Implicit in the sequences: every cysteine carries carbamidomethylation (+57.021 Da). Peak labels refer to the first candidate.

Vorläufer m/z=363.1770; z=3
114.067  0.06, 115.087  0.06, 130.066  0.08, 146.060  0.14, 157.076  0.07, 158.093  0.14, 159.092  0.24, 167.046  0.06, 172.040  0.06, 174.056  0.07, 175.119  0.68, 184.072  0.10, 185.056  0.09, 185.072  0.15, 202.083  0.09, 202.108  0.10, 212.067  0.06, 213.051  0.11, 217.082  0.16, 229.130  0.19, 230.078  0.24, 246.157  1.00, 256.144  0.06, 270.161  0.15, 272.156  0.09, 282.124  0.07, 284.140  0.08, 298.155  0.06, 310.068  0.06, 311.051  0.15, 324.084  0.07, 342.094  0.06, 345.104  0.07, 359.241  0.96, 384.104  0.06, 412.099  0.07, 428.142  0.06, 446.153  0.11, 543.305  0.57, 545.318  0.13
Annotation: y1-NH3+ (158.093), imm(W) (159.092), y1+ (175.119), a2+ (202.083), b2-H2O+ (212.067), b2-NH3+ (213.051), int(DT) (217.082), y2-NH3+ (229.130), b2+ (230.078), y2+ (246.157), int(PW-CO) (256.144), int(PW) (284.140), b3+ (345.104), y3+ (359.241), b4-H2O+ (428.142), b4+ (446.153), y4+ (545.318)
Possible peptides:
#1 NDDTPWIAR (99%)
Modified residues: none | Molecular formula: C47H70N14O16 | Theoretical neutral mass: 1086.5094 Da | Precursor mass error: -0.2 ppm | Explained intensity: 64% | From protein: Guanylate-binding protein 6 (GBP6, Q6ZN66) | Residues: 587-595 | Residues the ladder does not order: N1-D2

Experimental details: Source organism: Homo sapiens. The proteins were cleaved with trypsin. The fragments were produced by HCD.